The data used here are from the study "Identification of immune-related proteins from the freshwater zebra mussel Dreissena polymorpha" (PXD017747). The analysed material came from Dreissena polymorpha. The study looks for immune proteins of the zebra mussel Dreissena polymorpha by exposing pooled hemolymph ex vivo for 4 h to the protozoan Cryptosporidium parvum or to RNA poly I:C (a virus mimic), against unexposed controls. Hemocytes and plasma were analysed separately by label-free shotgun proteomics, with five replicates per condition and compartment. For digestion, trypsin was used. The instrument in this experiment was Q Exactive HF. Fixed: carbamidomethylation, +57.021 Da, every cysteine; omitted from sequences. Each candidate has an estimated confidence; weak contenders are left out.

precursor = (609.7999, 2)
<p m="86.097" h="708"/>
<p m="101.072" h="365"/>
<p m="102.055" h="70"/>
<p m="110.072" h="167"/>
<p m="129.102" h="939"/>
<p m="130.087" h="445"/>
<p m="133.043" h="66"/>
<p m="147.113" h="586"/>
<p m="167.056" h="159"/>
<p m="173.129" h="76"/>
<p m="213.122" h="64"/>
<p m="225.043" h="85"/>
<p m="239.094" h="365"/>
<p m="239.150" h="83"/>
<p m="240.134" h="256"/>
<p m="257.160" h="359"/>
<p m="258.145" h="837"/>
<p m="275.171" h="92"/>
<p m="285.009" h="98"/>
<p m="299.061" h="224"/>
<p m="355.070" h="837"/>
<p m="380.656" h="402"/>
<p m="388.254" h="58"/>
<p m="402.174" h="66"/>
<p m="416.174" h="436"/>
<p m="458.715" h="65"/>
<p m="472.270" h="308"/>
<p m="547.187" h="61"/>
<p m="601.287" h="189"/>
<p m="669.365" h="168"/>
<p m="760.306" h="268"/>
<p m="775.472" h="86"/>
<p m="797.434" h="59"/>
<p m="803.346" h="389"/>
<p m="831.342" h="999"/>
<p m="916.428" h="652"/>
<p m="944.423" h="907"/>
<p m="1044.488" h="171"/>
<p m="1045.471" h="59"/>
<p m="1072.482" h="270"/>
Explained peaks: 86.10 is immonium L/I | 101.07 is immonium Q | 129.10 is y1-H2O | 130.09 is y1-NH3 | 133.04 is a1 | 147.11 is y1 | 257.16 is y2-H2O | 258.15 is y2-NH3 | 275.17 is y2 | 380.66 is b6^2 | 388.25 is y3 | 416.17 is b7^2 | 472.27 is y8^2 | 547.19 is b4 | 601.29 is p-NH3^2 | 760.31 is b6 | 803.35 is a7 | 831.34 is b7 | 916.43 is a8 | 944.42 is b8 | 1044.49 is a9 | 1072.48 is b9
Matches:
* CDDRVNALQK (0.99)
Modifications: only the fixed ones
Formula: C48H83N17O18S
Precursor error: +2.4 ppm
Precursor neutral mass: 1217.585 Da